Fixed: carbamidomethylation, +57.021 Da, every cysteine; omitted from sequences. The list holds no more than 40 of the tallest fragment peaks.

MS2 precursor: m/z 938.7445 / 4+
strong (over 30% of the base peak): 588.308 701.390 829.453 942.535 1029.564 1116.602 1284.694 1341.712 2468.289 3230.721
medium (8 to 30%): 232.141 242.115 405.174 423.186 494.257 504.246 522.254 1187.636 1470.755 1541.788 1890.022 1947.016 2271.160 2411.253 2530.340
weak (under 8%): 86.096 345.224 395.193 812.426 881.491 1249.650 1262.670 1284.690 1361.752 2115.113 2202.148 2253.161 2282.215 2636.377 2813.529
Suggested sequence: ATSYVPGSITSIVHRVDVNTLAEGPASSLQLNEIGR
Probability: 90%
Chemical formula: C162H267N47O55
Intensity explained: 81%
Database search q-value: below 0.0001
Protein match: Multifunctional fusion protein (cysN, C3KDP2)
Protein positions: 358-393
Observed mass: 3750.949 Da
Peak annotations:
86.096	immonium L/I
232.141	y2
242.115	b3-H2O
345.224	y3
395.193	a4
405.174	b4-H2O
423.186	b4
494.257	a5
504.246	b5-H2O
522.254	b5
588.308	y5
701.390	y6
812.426	y7-NH3
829.453	y7
942.535	y8
1029.564	y9
1116.602	y10
1187.636	y11
1284.690	y12
1341.712	y13
1470.755	y14
1541.788	y15
2282.215	b22
2411.253	b23
2468.289	b24
2636.377	b26
3230.721	y31

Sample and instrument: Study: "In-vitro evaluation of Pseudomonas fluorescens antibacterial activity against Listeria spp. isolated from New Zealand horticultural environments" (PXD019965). Sample origin: Pseudomonas fluorescens. Sample details: material: cells; medium: BHI broth; time: 24 h growth; extract: whole-cell lysate, tryptic digest. Digestion enzyme: trypsin. Instrument of acquisition: TripleTOF 6600.